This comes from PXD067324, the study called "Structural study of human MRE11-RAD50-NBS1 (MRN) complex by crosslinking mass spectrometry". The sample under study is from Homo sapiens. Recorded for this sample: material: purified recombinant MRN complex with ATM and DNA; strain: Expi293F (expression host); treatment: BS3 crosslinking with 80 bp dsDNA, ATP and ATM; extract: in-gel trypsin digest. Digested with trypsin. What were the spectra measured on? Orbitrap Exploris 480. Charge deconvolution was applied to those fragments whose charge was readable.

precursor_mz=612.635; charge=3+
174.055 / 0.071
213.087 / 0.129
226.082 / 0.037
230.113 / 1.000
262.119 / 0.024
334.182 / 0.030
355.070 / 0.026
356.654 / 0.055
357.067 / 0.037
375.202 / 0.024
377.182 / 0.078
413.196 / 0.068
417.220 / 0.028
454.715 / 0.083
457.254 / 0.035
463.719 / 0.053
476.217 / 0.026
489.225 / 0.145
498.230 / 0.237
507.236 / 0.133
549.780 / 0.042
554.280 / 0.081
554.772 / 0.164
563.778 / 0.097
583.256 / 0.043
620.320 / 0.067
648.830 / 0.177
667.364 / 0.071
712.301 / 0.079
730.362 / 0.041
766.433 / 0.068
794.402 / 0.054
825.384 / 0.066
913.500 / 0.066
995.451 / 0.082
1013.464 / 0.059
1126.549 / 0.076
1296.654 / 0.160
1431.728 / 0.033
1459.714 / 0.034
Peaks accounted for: y2 = 230.11, b9-H2O++ = 498.23, b12++ = 648.83, b10-H2O++ = 554.77, b12 = 1296.65, b9++ = 507.24, y2-NH3 = 213.09, b10++ = 563.78, b8-H2O++ = 454.72, b9-H2O = 995.45, b6 = 712.30, y3 = 377.18, b10 = 1126.55, b7++ = 413.20, b11++ = 620.32, b7 = 825.38, b9 = 1013.46, b6++ = 356.65, b8++ = 463.72, b5 = 583.26, b13++ = 730.36, b13 = 1459.71, a13 = 1431.73
Top hit: SRHSDELTSLLGYFPN - confident
Mods: none; Calculated monoisotopic mass: 1834.8850 Da; Share of listed intensity explained: 78%; Cleavages seen: 10 of 15; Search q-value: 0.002; Precursor neutral mass: 1834.883 Da; Peptide ends: one end was not made by the enzyme